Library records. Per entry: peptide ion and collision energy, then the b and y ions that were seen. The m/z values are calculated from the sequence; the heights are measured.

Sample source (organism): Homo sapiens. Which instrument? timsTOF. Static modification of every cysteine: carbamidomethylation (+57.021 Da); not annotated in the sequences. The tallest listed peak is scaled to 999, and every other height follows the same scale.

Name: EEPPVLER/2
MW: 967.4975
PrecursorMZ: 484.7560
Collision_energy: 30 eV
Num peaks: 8
259.092 343 b2
304.162 117 y2
356.145 362 b3
417.246 999 y3
453.198 113 b4
552.266 162 b5
665.350 294 b6
794.393 320 b7

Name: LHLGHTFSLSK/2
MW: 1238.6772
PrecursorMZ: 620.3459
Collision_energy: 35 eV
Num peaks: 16
234.145 378 y2
251.150 518 b2
347.229 597 y3
364.234 463 b3
421.256 469 b4
434.261 621 y4
558.315 439 b5
581.329 177 y5
659.362 597 b6
682.377 432 y6
806.431 353 b7
819.436 341 y7
876.457 621 y8
893.463 329 b8
989.541 999 y9
1006.547 140 b9

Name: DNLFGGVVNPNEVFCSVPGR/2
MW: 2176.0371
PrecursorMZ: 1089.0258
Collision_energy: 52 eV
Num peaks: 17
230.077 325 b2
329.193 295 y3
343.161 644 b3
428.262 367 y4
490.230 289 b4
515.294 325 y5
547.251 337 b5
604.273 999 b6
675.324 144 y6
703.341 301 b7
802.409 307 b8
822.393 277 y7
916.452 271 b9
921.461 217 y8
1050.504 54 y9
1261.599 229 y11
1375.642 205 y12

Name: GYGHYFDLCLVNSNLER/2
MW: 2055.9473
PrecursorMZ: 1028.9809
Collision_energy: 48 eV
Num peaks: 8
415.172 571 b4
531.289 938 y4
578.236 948 b5
618.321 357 y5
725.304 184 b6
732.363 693 y6
840.331 999 b7
944.516 734 y8